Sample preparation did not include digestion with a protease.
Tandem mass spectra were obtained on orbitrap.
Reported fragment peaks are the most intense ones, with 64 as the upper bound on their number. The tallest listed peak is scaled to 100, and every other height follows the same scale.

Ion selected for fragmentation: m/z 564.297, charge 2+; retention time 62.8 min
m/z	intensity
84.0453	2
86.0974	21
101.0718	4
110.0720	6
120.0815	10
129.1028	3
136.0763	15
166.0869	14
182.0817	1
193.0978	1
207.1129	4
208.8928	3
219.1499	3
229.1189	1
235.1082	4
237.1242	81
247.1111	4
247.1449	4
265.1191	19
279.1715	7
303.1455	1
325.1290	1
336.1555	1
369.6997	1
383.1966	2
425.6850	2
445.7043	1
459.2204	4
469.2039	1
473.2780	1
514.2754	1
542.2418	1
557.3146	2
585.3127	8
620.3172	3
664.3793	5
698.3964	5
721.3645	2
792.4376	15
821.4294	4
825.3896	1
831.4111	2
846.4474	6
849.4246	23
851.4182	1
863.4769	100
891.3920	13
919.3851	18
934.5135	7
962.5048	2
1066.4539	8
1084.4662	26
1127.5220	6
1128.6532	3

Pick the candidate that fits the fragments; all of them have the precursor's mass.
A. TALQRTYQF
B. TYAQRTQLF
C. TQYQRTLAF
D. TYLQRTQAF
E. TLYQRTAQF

B; TYAQRTQLF. Matched b and y ions stand at 2 for A, 11 for B, 3 for C, 5 for D and 2 for E.

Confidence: very strong
Annotated peaks:
mz,ion
863.48,y(7)
237.12,a(2)
849.42,b(7)
86.10,imm(L/I)
265.12,b(2)
792.44,y(6)
136.08,imm(Y)
166.09,y(1)
120.08,imm(F)
279.17,y(2)
934.51,a(8)
846.45,y(7)-NH3
664.38,y(5)
207.11,internal YA-CO
101.07,imm(Q)
821.43,a(7)
247.11,b(2)-H2O
235.11,internal YA
620.32,b(5)
84.05,imm(Q-NH3)
962.50,b(8)
831.41,b(7)-H2O
721.36,b(6)
336.16,b(3)
514.28,internal QRTQ